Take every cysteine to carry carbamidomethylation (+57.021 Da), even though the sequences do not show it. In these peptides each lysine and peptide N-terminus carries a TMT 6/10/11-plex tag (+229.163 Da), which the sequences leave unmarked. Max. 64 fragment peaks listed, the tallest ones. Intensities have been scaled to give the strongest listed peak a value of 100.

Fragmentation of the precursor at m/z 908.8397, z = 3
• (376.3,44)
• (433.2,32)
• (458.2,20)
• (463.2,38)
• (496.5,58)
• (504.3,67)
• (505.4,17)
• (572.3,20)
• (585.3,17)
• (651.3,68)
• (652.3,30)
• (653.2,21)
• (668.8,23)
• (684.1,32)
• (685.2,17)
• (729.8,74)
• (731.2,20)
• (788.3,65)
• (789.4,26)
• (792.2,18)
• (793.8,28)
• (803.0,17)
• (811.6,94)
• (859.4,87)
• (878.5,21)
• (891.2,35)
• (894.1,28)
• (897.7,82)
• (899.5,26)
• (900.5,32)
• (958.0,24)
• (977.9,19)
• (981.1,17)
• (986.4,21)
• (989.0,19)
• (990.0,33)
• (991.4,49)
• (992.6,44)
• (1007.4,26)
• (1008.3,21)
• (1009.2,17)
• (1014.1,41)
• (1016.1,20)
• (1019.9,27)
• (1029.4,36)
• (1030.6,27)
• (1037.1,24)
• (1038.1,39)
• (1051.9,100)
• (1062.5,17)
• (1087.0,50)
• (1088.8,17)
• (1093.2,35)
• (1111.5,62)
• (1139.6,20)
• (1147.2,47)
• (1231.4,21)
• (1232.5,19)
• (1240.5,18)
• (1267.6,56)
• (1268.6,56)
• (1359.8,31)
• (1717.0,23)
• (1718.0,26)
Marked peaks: 376.3 (y1) | 433.2 (y2) | 504.3 (y3) | 505.4 (y3 13C) | 651.3 (y4) | 652.3 (y4 13C) | 729.8 (y11^2) | 788.3 (y5) | 789.4 (y5 13C) | 792.2 (b12^2) | 793.8 (y12^2) | 811.6 (b5) | 859.4 (y13^2) | 899.5 (y6-NH3) | 958.0 (y15^2) | 1007.4 (b7) | 1029.4 (y7) | 1030.6 (y7 13C) | 1093.2 (y18^2) | 1111.5 (b17^2) | 1267.6 (b9) | 1268.6 (b9 13C)
Putative IDs:
1. YFLGTPVMEPAFIIQHFAGK | 99%
Modifications: only the fixed ones
Mass error: +2.1 ppm
Explained intensity: 44%
Bond coverage: 12 of 19
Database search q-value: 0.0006
Organism: Homo sapiens
Measured neutral mass: 2723.497 Da

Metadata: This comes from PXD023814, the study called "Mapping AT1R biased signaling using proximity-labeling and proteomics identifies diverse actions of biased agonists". The sample was obtained from Homo sapiens. The peptides result from digestion with trypsin. Fragmentation by CID. Fragments were measured at unit resolution, so match them within 0.5 m/z.